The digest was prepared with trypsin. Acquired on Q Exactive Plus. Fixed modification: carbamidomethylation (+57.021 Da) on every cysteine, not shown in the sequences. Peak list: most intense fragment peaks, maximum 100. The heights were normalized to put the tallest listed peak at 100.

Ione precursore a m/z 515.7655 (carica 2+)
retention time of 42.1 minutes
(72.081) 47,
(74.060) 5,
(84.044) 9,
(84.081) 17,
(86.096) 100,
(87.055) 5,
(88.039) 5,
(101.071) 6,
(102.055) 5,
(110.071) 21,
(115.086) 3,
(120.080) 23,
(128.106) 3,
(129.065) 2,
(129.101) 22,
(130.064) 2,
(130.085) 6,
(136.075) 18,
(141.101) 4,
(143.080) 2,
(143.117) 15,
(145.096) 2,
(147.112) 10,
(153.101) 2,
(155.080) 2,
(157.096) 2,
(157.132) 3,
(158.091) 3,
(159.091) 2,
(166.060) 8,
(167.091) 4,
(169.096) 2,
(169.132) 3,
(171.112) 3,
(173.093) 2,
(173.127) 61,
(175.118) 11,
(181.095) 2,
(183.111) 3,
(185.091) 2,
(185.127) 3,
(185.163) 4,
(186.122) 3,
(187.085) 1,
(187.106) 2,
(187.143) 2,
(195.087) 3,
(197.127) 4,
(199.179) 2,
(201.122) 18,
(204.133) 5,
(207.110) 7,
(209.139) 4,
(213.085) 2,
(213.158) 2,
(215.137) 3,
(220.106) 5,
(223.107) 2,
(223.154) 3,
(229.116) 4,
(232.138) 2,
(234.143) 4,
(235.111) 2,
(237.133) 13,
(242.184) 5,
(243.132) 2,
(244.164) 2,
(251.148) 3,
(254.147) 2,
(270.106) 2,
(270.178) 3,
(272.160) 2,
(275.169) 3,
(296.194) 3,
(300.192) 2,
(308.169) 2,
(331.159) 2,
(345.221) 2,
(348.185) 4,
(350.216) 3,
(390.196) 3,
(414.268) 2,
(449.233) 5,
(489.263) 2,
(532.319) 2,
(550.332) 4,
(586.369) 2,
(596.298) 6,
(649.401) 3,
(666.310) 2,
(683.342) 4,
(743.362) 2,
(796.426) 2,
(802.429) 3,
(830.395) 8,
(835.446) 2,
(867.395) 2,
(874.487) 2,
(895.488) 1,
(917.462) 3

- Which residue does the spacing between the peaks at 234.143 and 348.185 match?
  The peaks are 114.042 apart, matching asparagine (N) with residue mass 114.043.

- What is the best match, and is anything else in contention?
  SISFFTNSK
Conf.: very high, 99%

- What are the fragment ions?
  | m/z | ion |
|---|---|
| 74.060 | T immonium |
| 84.081 | K-NH3 immonium |
| 86.096 | L/I immonium |
| 87.055 | N immonium |
| 120.080 | F immonium |
| 129.101 | y(1)-H2O |
| 130.085 | y(1)-NH3 |
| 147.112 | y(1) |
| 173.127 | a(2) |
| 183.111 | b(2)-H2O |
| 201.122 | b(2) |
| 234.143 | y(2) |
| 331.159 | y(3)-NH3 |
| 348.185 | y(3) |
| 449.233 | y(4) |
| 596.298 | y(5) |
| 683.342 | b(6) |
| 743.362 | y(6) |
| 830.395 | y(7) |

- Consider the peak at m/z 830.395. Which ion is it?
  It is y(7) at m/z 830.395: the last 7 residues (SFFTNSK), charge 1+.

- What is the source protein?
  Ribosomal protein S3 (rps3, F1DGP8), residues 198 to 206.

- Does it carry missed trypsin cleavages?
  None present.